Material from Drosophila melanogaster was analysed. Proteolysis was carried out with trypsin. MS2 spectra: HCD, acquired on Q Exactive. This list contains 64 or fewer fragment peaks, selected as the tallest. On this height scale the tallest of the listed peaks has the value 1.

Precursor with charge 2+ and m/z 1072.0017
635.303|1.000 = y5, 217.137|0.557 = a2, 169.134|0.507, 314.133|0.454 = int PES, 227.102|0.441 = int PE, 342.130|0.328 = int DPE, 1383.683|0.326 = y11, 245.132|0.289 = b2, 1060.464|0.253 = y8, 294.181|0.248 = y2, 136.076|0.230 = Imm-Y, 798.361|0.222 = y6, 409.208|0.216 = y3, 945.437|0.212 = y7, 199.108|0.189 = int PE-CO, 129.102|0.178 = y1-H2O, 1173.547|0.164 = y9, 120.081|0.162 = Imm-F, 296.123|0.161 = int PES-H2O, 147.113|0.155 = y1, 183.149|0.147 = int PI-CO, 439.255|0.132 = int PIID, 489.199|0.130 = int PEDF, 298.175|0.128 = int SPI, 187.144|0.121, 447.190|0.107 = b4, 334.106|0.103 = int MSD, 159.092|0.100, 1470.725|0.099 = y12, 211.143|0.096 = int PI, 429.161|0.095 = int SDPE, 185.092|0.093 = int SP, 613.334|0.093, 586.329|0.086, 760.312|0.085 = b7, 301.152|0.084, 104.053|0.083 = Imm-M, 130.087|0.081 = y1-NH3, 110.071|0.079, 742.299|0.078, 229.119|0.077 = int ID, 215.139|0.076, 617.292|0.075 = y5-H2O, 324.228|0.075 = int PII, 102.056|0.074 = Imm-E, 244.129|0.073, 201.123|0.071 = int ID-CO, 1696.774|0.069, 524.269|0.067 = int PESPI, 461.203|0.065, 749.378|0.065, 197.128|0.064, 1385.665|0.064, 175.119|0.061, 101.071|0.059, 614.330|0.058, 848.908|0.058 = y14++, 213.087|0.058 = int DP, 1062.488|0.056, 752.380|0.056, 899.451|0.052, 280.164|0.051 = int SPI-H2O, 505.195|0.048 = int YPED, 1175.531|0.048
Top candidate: LMSDPESPIIDFYPEDFK (secure, 99%)
PTMs: none; Elemental formula: C99H143N19O32S; Precursor mass error: +1.0 ppm; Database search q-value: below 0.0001; Organism: Drosophila melanogaster; Measured neutral mass: 2141.989 Da